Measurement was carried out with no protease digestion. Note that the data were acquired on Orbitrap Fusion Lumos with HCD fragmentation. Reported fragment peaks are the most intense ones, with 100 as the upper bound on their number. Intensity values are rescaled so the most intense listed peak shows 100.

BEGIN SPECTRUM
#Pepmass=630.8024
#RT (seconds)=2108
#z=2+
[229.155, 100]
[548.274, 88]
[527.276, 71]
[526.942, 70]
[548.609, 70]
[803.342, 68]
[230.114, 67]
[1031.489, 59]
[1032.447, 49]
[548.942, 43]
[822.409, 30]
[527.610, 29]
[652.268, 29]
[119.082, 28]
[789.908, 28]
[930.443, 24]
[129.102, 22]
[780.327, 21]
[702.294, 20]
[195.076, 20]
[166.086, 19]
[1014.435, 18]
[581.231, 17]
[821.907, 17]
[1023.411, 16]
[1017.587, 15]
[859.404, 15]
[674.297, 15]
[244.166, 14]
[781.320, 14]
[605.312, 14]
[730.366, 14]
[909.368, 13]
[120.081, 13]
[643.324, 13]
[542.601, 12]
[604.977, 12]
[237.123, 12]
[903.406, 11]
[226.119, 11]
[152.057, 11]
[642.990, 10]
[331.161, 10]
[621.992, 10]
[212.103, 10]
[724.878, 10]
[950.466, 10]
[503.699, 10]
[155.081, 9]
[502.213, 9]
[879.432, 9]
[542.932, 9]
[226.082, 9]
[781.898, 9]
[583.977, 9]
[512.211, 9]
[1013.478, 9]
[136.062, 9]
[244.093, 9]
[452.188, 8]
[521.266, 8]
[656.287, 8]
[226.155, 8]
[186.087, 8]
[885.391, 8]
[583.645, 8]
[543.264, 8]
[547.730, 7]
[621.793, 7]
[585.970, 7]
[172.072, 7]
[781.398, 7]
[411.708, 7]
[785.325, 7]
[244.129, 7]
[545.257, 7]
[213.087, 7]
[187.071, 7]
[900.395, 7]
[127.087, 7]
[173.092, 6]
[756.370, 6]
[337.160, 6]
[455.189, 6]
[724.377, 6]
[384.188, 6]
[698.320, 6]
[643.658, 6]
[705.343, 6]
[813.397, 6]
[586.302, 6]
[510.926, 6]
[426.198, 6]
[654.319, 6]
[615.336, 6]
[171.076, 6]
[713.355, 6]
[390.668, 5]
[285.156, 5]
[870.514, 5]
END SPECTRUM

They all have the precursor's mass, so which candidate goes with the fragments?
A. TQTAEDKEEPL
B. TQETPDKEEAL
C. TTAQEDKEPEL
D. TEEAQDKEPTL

A (TQTAEDKEEPL). Matched b and y ions: 10 for A, 2 for B, 4 for C and 0 for D.

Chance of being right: 99%
Explained peaks:
y(2): 229.155
y(5): 615.336
y(6): 730.366
y(7): 859.404
y(8): 930.443
y(9): 1031.489
b(2): 230.114
b(3): 331.161
b(8): 903.406
b(9): 1032.447
y(9)-H2O: 1013.478
b(2)-H2O: 212.103
b(2)-NH3: 213.087
b(4)-H2O: 384.188
b(8)-H2O: 885.391
b(9)-H2O: 1014.435
precursor-H2O(2+): 621.793
int. EDKE: 502.213